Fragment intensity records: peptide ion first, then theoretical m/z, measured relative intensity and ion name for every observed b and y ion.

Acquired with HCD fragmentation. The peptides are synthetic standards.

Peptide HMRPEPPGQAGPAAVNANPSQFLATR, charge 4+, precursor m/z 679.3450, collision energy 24
    175.119 5 y1
    269.107 2 b2
    276.167 6 y2
    347.204 11 y3
    374.682 2 b6++
    386.854 5 b11+++
    419.205 6 b12+++
    425.208 2 b3
    442.884 14 b13+++
    460.253 58 y8++
    466.563 25 b14+++
    499.586 17 b15+++
    515.748 9 b9++
    517.275 12 y9++
    537.600 8 b16+++
    551.267 12 b10++
    552.793 3 y10++
    561.279 47 b17+++
    579.777 25 b11++
    599.293 3 b18+++
    607.356 14 y5
    609.815 3 y11++
    628.304 3 b12++
    651.303 9 b5
    659.349 3 y12++
    663.822 41 b13++
    699.341 100 b14++
    735.415 16 y6
    748.356 2 b6
    748.875 53 b15++
    752.364 5 b22+++
    805.896 30 b16++
    822.447 17 y7
    841.415 28 b17++
    898.436 39 b18++
    919.500 84 y8
    990.479 3 b20++
    1033.542 20 y9
    1054.508 2 b21++
    1104.580 6 y10
    1158.547 3 b11
    1218.623 6 y11

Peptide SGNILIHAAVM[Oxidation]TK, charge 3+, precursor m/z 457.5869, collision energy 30
    145.061 44 b2
    147.113 13 y1
    248.160 8 y2
    259.104 23 b3
    372.188 7 b4
    387.202 100 y7++
    395.196 13 y3
    443.744 41 y8++
    485.272 3 b5
    494.264 13 y4
    500.286 41 y9++
    556.828 21 y10++
    565.301 24 y5
    613.850 13 y11++
    636.339 60 y6
    642.361 20 y12++
    735.415 29 b7
    773.397 54 y7
    886.482 23 y8
    999.566 9 y9

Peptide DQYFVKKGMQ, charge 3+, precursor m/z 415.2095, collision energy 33
    147.076 100 y1
    244.093 34 b2
    278.117 6 y2
    296.168 5 y5++
    335.138 2 y3
    345.702 21 y6++
    407.156 6 b3
    419.236 78 y7++
    463.233 36 y4
    483.756 2 b8++
    500.768 38 y8++
    591.328 52 y5
    690.397 40 y6
    837.465 10 y7
    966.504 2 b8

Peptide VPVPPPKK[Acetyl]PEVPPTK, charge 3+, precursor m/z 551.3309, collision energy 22
    197.128 14 b2
    296.197 15 b3
    384.219 2 y7++
    443.281 3 b8++
    469.271 2 y8++
    581.845 2 y10++
    605.863 2 b11++
    630.372 8 y11++
    678.898 100 y12++
    715.450 1 b7
    728.432 18 y13++
    767.430 4 y7
    776.958 5 y14++

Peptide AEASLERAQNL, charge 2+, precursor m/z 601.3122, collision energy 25
    132.102 5 y1
    201.087 100 b2
    246.145 41 y2
    272.124 36 b3
    359.156 17 b4
    374.203 8 y3
    422.238 3 y7++
    445.241 6 y4
    465.754 3 y8++
    472.240 9 b5
    478.743 11 b9++
    501.272 21 y9++
    535.765 33 b10++
    565.794 5 y10++
    730.384 48 y6
    757.384 13 b7
    828.421 15 b8
    843.468 28 y7
    930.500 48 y8
    956.480 45 b9
    1001.537 62 y9
    1070.522 5 b10

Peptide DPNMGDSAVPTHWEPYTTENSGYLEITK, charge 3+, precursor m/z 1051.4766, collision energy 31
    147.113 33 y1
    213.087 36 b2
    248.160 43 y2
    327.130 100 b3
    361.245 21 y3
    458.170 19 b4
    515.192 21 b5
    603.371 15 y5
    630.219 16 b6
    717.251 15 b7
    788.288 17 b8
    887.356 26 b9
    910.488 15 y8
    1024.531 18 y9
    1133.537 52 y19++
    1153.573 18 y10
    1348.130 16 y24++
    1355.669 29 y12
    1408.595 15 b13
    1518.732 14 y13
    1537.638 15 b14
    1615.785 49 y14

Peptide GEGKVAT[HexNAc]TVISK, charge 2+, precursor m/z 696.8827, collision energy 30
    147.113 26 y1
    187.071 13 b2
    234.145 100 y2
    244.093 7 b3
    347.229 39 y3
    372.188 31 b4
    446.297 10 y4
    471.256 75 b5
    542.293 33 b6
    547.345 26 y5
    603.851 15 y10++
    851.472 3 y6
    922.509 36 y7
    1021.578 31 y8

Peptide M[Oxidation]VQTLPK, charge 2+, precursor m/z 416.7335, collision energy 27
    147.113 15 y1
    244.166 100 y2
    247.111 19 b2
    293.682 2 y5++
    357.250 10 y3
    375.170 8 b3
    458.297 21 y4
    476.217 8 b4
    586.356 58 y5
    589.301 3 b5
    685.424 18 y6

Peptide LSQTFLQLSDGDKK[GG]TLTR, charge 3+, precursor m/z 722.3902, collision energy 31
    175.119 9 y1
    201.123 21 b2
    276.167 6 y2
    329.182 7 b3
    430.230 9 b4
    430.769 7 y6++
    488.283 2 y7++
    490.298 14 y4
    516.793 21 y8++
    574.307 9 y9++
    577.298 6 b5
    617.823 45 y10++
    674.365 59 y11++
    732.436 13 y5
    738.394 56 y12++
    794.936 91 y13++
    818.441 2 b7
    860.531 18 y6
    868.471 81 y14++
    918.994 100 y15++
    983.024 24 y16++
    1026.540 41 y17++
    1032.580 26 y8
    1147.607 12 y9
    1234.639 32 y10
    1347.723 18 y11
    1475.781 6 y12
    1588.865 2 y13

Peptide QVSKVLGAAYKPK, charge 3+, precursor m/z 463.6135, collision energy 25
    147.113 29 y1
    228.134 15 b2
    244.166 35 y2
    268.166 12 y4++
    303.684 24 y5++
    315.166 6 b3
    328.211 6 b6++
    339.203 26 y6++
    367.713 29 y7++
    372.261 12 y3
    424.255 18 y8++
    535.324 65 y4
    537.837 9 y10++
    581.353 100 y11++
    606.361 71 y5
    621.864 9 b12++
    630.887 15 y12++
    677.398 24 y6
    734.420 85 y7
    847.504 12 y8
    946.572 6 y9

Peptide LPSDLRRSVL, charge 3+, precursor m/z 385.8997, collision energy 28
    315.706 3 y5++
    372.248 27 y6++
    413.203 1 b4
    429.761 2 y7++
    473.277 17 y8++
    512.799 5 b9++
    521.804 100 y9++

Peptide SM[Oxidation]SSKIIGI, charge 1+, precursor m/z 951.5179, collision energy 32
    235.075 37 b2
    302.207 2 y3
    322.107 22 b3
    409.139 26 b4
    537.234 40 b5
    543.386 11 y5
    630.419 4 y6
    650.318 100 b6
    717.451 5 y7
    763.402 62 b7
    820.423 8 b8